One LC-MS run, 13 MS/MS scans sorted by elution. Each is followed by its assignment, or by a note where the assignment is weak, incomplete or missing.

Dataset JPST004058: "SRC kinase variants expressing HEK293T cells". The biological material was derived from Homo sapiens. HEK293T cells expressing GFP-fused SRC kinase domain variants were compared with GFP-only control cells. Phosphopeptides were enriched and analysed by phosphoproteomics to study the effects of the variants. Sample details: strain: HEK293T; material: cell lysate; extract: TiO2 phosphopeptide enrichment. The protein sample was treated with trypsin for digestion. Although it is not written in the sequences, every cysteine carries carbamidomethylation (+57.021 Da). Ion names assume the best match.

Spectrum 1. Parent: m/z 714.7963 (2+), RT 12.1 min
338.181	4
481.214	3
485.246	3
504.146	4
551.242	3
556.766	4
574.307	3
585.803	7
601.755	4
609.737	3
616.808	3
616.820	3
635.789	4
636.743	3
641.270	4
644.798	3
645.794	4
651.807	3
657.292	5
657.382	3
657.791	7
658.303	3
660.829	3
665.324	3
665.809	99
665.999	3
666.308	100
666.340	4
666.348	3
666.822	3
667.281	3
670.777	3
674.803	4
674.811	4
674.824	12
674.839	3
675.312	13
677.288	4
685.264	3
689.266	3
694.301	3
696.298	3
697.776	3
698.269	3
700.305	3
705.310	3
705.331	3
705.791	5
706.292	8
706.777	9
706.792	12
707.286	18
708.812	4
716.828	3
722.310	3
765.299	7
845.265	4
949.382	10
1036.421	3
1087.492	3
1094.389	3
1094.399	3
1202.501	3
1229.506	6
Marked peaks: 765.30: y5, 949.38: y7, 636.74: y9^2+, 665.81: precursor-98^2+, 705.79: precursor-18^2+, 706.29: precursor-17^2+, 666.31: precursor-98^2+ iso1, 706.79: precursor-17^2+ iso1
Sequence: RRS[Phospho]PSPYY[Phospho]SR (0.45) or RRS[Phospho]PSPY[Phospho]YSR (0.35) or other (0.20)
The fragments leave the site open.

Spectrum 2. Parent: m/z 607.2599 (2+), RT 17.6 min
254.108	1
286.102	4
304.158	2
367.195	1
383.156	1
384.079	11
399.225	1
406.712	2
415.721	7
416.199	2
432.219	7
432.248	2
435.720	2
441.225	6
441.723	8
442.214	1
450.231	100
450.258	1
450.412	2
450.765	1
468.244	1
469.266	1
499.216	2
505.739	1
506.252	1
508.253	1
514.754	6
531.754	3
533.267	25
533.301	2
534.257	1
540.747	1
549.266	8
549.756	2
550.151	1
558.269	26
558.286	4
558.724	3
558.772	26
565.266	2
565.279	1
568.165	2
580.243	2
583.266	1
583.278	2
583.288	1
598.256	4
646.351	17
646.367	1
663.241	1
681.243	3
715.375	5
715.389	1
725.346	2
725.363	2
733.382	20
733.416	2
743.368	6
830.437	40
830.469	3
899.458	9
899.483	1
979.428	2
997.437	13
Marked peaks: 304.16: y2, 432.22: y3, 533.27: y4, 646.35: y5, 733.38: y6, 367.20: y6^2+, 830.44: y7, 415.72: y7^2+, 997.44: y8, 499.22: y8^2+, 384.08: b3, 568.17: b5, 681.24: b6, 715.38: y6-18, 406.71: y7-18^2+, 899.46: y8-98, 979.43: y8-18, 450.23: y8-98^2+, 514.75: y9-98^2+, 286.10: b3-98, 383.16: b4-98, 550.15: b5-18, 583.28: b6-98, 663.24: b6-18, 558.27: precursor-98^2+, 598.26: precursor-18^2+, 399.23: int. PSLT, 558.77: precursor-98^2+ iso1
Sequence: SES[Phospho]PSLTQER (0.99)

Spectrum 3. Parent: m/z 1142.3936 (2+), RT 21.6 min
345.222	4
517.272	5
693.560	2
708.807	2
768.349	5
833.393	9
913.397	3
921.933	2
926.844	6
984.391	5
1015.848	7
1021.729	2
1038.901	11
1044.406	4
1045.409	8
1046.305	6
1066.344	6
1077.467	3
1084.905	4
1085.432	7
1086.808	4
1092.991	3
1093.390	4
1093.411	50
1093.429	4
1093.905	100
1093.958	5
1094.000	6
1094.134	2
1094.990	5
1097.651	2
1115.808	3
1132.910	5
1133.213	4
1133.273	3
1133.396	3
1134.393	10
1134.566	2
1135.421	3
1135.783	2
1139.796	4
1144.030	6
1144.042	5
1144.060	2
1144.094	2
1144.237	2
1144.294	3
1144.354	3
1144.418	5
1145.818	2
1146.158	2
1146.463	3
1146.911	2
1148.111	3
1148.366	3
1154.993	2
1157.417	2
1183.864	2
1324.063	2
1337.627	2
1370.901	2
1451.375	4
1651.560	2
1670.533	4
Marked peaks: 345.22: y3, 517.27: y5, 833.39: y7, 1077.47: y9, 708.81: y12^2+, 1451.38: b11, 1093.41: precursor-98^2+, 1133.40: precursor-18^2+, 1093.91: precursor-98^2+ iso1
Sequence: [Acetyl]-S[Phospho]NGY[Phospho]EDHMAEDCRGDIGR (0.90)

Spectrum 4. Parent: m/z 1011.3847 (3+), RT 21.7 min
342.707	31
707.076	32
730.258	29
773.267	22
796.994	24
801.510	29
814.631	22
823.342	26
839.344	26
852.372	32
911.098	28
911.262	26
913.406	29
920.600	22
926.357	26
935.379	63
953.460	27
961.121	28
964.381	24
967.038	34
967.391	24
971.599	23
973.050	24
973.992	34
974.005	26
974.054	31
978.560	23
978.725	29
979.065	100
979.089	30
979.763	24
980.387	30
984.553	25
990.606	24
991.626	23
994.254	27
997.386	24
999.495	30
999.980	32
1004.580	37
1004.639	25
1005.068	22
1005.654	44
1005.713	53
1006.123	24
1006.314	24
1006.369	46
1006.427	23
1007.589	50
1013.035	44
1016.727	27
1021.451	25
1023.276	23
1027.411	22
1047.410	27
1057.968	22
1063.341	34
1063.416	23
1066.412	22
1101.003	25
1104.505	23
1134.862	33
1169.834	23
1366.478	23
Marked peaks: 935.38: y8, 1066.41: y9, 730.26: y12^2+, 978.73: precursor-98^3+, 1005.71: precursor-17^3+
Sequence: S[Phospho]SLSNNECGSLDKTS[Phospho]PEMSNSNNDER (0.15) or SSLS[Phospho]NNECGSLDKTS[Phospho]PEMSNSNNDER (0.10) or SS[Phospho]LSNNECGSLDKTS[Phospho]PEMSNSNNDER (0.10) or SSLSNNECGSLDKT[Phospho]S[Phospho]PEMSNSNNDER (0.05) or other (0.60)
The fragments leave the site open.

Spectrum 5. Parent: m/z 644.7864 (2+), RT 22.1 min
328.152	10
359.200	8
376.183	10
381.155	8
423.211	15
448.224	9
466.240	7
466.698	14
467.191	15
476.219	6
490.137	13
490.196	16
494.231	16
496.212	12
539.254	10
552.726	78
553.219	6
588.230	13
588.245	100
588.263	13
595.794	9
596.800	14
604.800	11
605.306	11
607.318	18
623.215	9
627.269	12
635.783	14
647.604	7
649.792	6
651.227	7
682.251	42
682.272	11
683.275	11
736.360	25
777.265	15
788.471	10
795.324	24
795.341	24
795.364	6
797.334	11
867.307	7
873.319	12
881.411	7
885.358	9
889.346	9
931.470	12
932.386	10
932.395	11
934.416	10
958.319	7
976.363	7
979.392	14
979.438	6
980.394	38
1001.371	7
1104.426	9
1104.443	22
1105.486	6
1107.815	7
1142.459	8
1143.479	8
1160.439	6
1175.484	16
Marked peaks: 682.25: y4, 795.32: y5, 932.40: y6, 466.70: y6^2+, 1104.44: y8, 552.73: y8^2+, 1175.48: y9, 588.25: y9^2+, 494.23: b5, 607.32: b6, 736.36: b7, 979.39: b8, 490.20: b8^2+, 1142.46: b9, 476.22: b5-18, 466.24: a5, 595.79: precursor-98^2+, 635.78: precursor-18^2+, 381.16: int. AGDH
Sequence: LAGDHIEY[Phospho]YK (0.95)

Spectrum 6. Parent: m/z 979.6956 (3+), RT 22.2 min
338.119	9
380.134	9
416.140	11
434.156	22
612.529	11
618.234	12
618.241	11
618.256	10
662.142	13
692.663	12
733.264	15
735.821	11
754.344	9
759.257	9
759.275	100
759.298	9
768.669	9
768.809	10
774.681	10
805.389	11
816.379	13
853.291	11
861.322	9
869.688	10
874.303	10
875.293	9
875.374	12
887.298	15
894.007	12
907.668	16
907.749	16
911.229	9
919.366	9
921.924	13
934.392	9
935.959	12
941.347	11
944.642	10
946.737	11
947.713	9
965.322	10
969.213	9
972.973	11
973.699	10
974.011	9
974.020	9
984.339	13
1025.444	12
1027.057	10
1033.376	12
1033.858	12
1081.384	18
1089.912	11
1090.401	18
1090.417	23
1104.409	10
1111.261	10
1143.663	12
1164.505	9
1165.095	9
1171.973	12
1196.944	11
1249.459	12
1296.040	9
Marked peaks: 759.28: y5, 380.13: y5^2+, 907.67: y22^3+, 941.35: y23^3+, 618.23: b6, 733.26: b7, 1249.46: b12, 861.32: b16^2+, 1033.38: b18^2+, 1089.91: b19^2+, 1081.38: b19-17^2+, 973.70: precursor-18^3+, 974.02: precursor-17^3+, 1090.42: b19^2+ iso1
Sequence: DTSENADGQSDENKDDY[Phospho]TIPDEY[Phospho]R (0.80) or DTSENADGQSDENKDDYT[Phospho]IPDEY[Phospho]R (0.05)
The fragments leave the site open.

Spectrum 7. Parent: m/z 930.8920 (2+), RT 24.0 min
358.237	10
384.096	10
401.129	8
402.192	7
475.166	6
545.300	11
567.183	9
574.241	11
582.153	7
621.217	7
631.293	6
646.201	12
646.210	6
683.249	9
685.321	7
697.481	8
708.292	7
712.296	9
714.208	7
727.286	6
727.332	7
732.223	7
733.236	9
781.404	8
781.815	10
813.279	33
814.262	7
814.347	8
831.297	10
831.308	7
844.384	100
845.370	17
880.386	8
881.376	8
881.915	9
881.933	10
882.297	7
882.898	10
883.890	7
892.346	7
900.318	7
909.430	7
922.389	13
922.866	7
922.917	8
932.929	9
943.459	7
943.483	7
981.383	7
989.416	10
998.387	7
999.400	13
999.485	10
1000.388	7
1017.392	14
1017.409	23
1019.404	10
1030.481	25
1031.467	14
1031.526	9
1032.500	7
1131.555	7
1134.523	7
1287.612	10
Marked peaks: 844.38: y8, 943.46: y9, 1030.48: y10, 1287.61: y13, 732.22: b6, 831.30: b7, 1017.39: b9, 814.35: y15-17^2+, 714.21: b6-18, 813.28: b7-18, 814.26: b7-17, 900.32: b8-18, 999.40: b9-18, 922.39: precursor-17^2+
Sequence: TDY[Phospho]NASVSVPDSSGPER (0.90)

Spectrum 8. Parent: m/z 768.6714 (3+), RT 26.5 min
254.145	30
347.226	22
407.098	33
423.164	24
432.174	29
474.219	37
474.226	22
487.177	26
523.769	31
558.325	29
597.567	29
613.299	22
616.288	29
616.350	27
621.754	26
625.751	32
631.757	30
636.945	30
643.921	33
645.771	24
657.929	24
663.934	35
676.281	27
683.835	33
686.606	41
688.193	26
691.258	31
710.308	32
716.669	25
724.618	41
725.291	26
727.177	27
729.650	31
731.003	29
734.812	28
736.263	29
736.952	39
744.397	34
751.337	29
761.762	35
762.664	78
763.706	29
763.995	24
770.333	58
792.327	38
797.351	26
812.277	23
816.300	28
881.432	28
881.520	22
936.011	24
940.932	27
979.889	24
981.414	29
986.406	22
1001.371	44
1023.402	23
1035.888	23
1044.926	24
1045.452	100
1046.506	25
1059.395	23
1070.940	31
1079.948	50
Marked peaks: 347.23: y3, 558.33: y5, 744.40: y7, 881.43: y8, 770.33: y12^2+, 1044.93: y16^2+, 474.22: b4, 1070.94: b17-17^2+, 762.66: precursor-18^3+
Sequence: SKEEYQQTWY[Phospho]HEGPNSLK (0.85) or other (0.15)

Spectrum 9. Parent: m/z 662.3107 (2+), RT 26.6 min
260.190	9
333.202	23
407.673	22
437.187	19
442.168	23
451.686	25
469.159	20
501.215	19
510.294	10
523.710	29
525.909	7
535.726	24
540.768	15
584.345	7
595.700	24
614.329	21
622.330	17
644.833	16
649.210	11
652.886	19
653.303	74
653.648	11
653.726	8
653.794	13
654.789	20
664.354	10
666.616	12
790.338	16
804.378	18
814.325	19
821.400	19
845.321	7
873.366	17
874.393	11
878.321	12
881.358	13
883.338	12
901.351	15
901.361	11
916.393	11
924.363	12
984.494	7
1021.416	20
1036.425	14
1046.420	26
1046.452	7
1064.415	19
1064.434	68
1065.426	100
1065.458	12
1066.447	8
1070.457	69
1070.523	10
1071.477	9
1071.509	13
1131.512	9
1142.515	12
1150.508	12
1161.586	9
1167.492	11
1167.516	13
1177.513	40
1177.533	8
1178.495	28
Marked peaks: 510.29: y4, 916.39: y6, 1070.46: y8, 535.73: y8^2+, 1167.52: y9, 814.33: b6, 407.67: b6^2+, 901.36: b7, 1064.42: b8, 1177.51: b9, 1150.51: y9-17, 333.20: b3-18, 883.34: b7-18, 1046.42: b8-18, 523.71: b8-18^2+, 873.37: a7, 1036.43: a8, 653.30: precursor-18^2+, 653.79: precursor-17^2+
Sequence: RPPGYY[Phospho]SYLK (0.55) or RPPGY[Phospho]YSYLK (0.45)
The fragments leave the site open.

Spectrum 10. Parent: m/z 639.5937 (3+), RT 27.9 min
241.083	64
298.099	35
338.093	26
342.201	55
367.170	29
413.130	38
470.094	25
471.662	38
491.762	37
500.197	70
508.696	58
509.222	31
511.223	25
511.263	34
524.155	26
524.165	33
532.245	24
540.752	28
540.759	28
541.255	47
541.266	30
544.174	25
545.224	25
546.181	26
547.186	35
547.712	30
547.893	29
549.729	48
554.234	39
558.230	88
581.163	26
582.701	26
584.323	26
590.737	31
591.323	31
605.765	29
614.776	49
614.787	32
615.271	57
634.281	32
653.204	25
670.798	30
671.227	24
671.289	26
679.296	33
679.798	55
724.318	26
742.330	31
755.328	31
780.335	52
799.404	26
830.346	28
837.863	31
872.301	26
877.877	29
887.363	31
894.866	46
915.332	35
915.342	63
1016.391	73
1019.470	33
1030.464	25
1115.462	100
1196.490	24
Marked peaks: 915.34: y6, 1016.39: y7, 508.70: y7^2+, 1115.46: y8, 558.23: y8^2+, 614.78: y9^2+, 679.30: y10^2+, 605.77: y9-18^2+, 241.08: b2-18, 413.13: b4-18, 342.20: int. EIV
Sequence: EEDGEEIVTY[Phospho]DHLCK (0.90)

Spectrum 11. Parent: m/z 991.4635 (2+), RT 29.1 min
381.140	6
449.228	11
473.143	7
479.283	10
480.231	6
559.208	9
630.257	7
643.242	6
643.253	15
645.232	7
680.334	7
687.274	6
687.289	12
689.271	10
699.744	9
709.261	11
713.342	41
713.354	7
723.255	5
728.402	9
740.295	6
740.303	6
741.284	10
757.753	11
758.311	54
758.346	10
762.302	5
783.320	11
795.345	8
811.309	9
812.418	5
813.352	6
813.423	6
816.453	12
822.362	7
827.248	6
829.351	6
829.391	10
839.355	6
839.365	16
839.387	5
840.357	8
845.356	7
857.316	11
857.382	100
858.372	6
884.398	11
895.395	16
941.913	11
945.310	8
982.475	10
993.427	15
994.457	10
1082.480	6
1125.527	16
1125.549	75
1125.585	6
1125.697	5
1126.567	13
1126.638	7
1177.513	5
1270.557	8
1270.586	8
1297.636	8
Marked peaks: 713.34: y6, 812.42: y7, 1125.55: y10, 884.40: y15^2+, 559.21: b4, 687.27: b5, 758.31: b6, 857.38: b7, 740.30: b6-18, 741.28: b6-17, 839.37: b7-18, 840.36: b7-17, 829.39: a7, 473.14: int. TY[Phospho]Q
Sequence: TITY[Phospho]QAVPSEVPNEEPK (0.90)

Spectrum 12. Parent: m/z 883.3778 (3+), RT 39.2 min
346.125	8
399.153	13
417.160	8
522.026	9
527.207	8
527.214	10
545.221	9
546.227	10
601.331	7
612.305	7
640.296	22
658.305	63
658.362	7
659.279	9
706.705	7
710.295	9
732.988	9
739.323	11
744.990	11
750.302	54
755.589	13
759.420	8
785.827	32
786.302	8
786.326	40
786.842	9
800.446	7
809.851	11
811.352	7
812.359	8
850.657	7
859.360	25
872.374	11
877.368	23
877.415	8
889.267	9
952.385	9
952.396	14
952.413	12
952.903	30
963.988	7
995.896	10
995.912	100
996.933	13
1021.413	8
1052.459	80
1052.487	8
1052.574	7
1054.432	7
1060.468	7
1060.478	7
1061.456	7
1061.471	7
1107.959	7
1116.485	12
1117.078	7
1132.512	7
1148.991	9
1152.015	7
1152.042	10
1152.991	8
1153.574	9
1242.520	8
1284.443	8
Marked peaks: 1021.41: y9, 750.30: y13^2+, 785.83: y14^2+, 859.36: y15^2+, 952.40: y16^2+, 995.91: y17^2+, 1052.46: y18^2+, 1116.49: y19^2+, 1152.02: y20^2+, 811.35: y21^3+, 346.13: b3, 417.16: b4, 545.22: b5, 658.31: b6, 399.15: b4-18, 527.21: b5-18, 640.30: b6-18, 1060.48: b9-18, 1061.46: b9-17, 1242.52: b22-18^2+, 877.37: precursor-18^3+, 786.33: y14^2+ iso1, 952.90: y16^2+ iso1
Sequence: ESEAQISWFAPEDHGY[Phospho]GTEVSTK (0.90)

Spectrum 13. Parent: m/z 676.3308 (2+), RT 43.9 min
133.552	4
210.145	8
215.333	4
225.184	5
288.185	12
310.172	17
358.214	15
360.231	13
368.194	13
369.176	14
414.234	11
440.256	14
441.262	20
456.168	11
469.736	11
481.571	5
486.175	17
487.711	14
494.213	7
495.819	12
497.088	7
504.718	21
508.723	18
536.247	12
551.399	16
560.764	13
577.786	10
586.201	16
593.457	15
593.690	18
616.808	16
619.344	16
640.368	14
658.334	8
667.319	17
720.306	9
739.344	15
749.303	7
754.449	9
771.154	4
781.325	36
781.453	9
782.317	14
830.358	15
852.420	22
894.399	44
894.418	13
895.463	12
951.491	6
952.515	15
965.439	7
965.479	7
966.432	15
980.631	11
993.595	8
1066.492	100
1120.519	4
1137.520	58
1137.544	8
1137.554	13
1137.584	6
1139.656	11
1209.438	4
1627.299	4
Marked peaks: 310.17: y2, 781.33: y5, 894.40: y6, 965.44: y7, 1066.49: y8, 1137.52: y9, 616.81: y10-18^2+, 440.26: b5-18, 667.32: precursor-18^2+
Sequence: TIATALEY[Phospho]VYK (0.85) or TIATALEYVY[Phospho]K (0.10)
The fragments leave the site open.